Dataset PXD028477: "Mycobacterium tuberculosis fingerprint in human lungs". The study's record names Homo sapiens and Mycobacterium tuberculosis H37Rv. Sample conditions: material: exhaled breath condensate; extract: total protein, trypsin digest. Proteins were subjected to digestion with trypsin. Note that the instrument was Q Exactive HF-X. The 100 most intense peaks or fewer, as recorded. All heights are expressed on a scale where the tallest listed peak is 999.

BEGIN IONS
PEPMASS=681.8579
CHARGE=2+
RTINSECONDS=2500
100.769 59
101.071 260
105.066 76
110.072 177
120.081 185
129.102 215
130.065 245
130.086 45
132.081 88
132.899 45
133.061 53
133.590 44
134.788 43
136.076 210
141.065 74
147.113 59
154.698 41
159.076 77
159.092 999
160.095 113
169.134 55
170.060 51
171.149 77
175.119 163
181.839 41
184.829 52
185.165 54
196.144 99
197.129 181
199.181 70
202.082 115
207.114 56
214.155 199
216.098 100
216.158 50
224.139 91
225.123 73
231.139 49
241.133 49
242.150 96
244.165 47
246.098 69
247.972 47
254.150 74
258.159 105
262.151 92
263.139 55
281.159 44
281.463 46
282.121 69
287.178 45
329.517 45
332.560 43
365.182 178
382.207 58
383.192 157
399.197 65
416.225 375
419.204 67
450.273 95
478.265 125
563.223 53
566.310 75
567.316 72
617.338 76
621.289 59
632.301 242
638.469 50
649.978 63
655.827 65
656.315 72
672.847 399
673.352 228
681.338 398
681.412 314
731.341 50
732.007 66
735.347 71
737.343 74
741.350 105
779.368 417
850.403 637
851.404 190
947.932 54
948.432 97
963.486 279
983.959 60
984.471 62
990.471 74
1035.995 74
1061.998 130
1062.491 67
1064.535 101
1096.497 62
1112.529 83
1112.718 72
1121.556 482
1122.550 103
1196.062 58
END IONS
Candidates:
  QLGTLAFSEPGSR (very high, 99%)
Formula: C59H95N17O20
Error: +5.4 ppm
Explained intensity: 41%
Bond coverage: 9 of 12
From protein: Possible acyl-CoA dehydrogenase FadE16 (fadE16, O53926)
Position in protein: 107-119
Protein's organism: Mycobacterium tuberculosis
Observed mass: 1361.701 Da
Fragment annotation: a1 101.071 | immonium F 120.081 | int. GT-H2O 141.065 | int. GT 159.076 | y1 175.119 | a2 214.155 | b2-H2O 224.139 | b2-NH3 225.123 | b2 242.150 | y2 262.151 | b3-H2O 281.159 | b4-H2O 382.207 | b4-NH3 383.192 | y4-NH3 399.197 | y4 416.225 | y6 632.301 | precursor-H2O(2+) 672.847 | precursor-H2O(2+)+i 673.352 | y7 779.368 | y8 850.403 | y8+i 851.404 | y9 963.486 | y10 1064.535 | y11 1121.556 | y11+i 1122.550